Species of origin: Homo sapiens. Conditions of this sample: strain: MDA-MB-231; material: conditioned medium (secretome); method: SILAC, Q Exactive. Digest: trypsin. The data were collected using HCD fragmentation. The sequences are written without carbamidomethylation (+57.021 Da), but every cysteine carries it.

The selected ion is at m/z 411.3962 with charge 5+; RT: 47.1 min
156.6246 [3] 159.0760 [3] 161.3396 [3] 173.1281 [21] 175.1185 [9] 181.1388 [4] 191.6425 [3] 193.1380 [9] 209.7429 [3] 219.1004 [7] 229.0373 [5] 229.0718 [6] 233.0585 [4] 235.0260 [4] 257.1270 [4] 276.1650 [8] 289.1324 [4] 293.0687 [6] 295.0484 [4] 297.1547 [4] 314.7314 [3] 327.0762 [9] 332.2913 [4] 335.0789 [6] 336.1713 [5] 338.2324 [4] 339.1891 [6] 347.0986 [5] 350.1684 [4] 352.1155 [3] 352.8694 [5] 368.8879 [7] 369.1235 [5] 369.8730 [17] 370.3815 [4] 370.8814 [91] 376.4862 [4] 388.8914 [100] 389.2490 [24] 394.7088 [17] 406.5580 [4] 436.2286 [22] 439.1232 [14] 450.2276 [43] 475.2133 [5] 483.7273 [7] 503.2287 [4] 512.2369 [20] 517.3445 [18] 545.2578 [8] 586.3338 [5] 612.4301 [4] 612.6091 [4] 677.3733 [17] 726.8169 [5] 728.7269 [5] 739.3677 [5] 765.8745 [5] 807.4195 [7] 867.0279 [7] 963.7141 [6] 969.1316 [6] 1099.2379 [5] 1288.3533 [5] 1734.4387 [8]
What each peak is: {"y1": 175.1185, "y2": 276.1650, "y3": 389.2490, "y4": 517.3445, "y5": 677.3733, "y5++": 339.1891, "y7++": 483.7273, "y8++": 512.2369, "b7++": 450.2276, "y6-H2O++": 394.7088, "y7-NH3++": 475.2133, "y8-H2O++": 503.2287, "b3-H2O": 297.1547, "a2": 173.1281, "internal-GCE": 347.0986}
Rank 1: SLNHRYQMGCECKITR
Confidence: very high, 99%
Runners-up: none
Modifications: only the fixed ones
Formula: C83H137N29O26S3
Calculated monoisotopic mass: 2051.9452 Da
Precursor error: -0.3 ppm
Backbone bonds with an ion: 8 of 15
Protein: Metalloproteinase inhibitor 2 (TIMP2, P16035)
Position in protein: 143-158
Species: Homo sapiens
Measured neutral mass: 2051.945 Da
Order taken from the database: S1-Q7, C10-E11